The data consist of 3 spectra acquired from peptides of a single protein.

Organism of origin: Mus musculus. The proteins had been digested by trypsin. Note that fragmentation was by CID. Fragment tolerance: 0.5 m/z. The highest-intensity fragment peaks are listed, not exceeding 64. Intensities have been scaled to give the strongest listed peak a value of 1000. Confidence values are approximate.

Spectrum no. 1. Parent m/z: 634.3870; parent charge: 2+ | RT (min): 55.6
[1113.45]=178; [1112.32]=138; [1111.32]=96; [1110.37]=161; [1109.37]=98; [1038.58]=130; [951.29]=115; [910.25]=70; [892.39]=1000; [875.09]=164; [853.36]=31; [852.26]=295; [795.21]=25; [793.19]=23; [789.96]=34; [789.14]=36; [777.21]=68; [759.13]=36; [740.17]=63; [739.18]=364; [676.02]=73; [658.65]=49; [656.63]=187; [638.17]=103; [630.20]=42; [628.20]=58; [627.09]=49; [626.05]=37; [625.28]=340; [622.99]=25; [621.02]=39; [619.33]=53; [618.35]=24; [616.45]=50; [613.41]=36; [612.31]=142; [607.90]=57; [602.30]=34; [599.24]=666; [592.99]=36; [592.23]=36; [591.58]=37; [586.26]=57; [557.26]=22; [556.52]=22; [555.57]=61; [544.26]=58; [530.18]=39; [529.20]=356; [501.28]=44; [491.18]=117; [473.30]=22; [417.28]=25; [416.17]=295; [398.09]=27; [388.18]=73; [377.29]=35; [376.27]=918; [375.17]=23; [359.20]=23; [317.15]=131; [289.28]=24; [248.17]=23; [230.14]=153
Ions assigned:
- 376.27: y1
- 491.18: y2
- 638.17: y3
- 739.18: y4
- 852.26: y5
- 951.29: y6
- 317.15: b1
- 416.17: b2
- 529.20: b3
- 630.20: b4
- 777.21: b5
- 892.39: b6
- 359.20: y1-NH3
- 398.09: b2-H2O
- 612.31: b4-H2O
- 388.18: a2
- 501.28: a3
- 602.30: a4
- 625.28: p-H2O(2+)
- 377.29: y1+i
- 417.28: b2+i
- 530.18: b3+i
- 613.41: b4-H2O+i
- 740.17: y4+i
- 853.36: y5+i
Likeliest peptide: [+229.1629]-SVITFDK[+229.1629]
Chance of being right: 99%
Other contenders: none

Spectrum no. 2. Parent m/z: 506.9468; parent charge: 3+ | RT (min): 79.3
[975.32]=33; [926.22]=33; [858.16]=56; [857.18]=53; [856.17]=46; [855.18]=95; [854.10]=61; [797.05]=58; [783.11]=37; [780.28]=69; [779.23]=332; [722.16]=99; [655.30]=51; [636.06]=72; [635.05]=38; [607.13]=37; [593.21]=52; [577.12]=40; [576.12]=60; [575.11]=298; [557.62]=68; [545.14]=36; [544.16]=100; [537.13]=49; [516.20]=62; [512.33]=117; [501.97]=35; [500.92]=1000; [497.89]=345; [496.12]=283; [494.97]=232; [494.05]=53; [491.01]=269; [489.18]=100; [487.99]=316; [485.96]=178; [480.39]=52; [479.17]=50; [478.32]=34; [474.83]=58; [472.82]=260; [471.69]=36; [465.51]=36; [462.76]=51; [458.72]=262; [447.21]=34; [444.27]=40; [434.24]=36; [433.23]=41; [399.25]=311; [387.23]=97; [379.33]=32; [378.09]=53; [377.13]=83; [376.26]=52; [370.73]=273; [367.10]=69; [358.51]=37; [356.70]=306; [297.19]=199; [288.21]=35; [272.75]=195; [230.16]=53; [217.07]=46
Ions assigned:
- 387.23: y3
- 487.99: y4
- 779.23: y7
- 512.33: y9(2+)
- 367.10: b1
- 496.12: b2
- 593.21: b3
- 297.19: b3(2+)
- 370.73: b4(2+)
- 399.25: b5(2+)
- 472.82: b6(2+)
- 516.20: b7(2+)
- 575.11: y5 or b3-H2O
- 722.16: y6 or b4-H2O
- 500.92: p-H2O(3+)
- 489.18: y4+i
- 780.28: y7+i
Likeliest peptide: [+229.1629]-HEPFGFSTVLR
Chance of being right: 99%
Other contenders: none

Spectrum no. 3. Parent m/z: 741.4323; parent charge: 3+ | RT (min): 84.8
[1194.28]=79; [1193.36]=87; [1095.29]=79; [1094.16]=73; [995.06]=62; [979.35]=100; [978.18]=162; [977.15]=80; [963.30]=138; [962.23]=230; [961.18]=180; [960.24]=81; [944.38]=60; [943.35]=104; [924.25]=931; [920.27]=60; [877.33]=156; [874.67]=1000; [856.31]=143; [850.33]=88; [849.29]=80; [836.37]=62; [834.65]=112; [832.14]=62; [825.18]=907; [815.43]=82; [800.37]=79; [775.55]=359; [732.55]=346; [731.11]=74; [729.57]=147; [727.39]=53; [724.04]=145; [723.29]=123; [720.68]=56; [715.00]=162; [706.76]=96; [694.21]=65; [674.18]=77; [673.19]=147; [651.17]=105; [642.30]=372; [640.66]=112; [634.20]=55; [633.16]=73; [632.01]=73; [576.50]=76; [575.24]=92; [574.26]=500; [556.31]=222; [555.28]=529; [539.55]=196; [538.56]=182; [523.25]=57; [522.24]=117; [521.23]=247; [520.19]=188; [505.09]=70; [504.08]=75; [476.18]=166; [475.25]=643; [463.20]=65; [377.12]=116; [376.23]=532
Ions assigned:
- 376.23: y1
- 475.25: y2
- 574.26: y3
- 836.37: y5
- 640.66: y10(2+)
- 834.65: y13(2+)
- 555.28: b3
- 815.43: b5
- 943.35: b6
- 775.55: b12(2+)
- 825.18: b13(2+)
- 874.67: b14(2+)
- 924.25: b15(2+)
- 377.12: y1+i
- 476.18: y2+i
- 575.24: y3+i
- 944.38: b6+i
Likeliest peptide: [+229.1629]-VLIPYQGPSSDYVVVK[+229.1629]
Chance of being right: 99%
Other contenders: none

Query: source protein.
Sortilin-related receptor (Sorl1, O88307).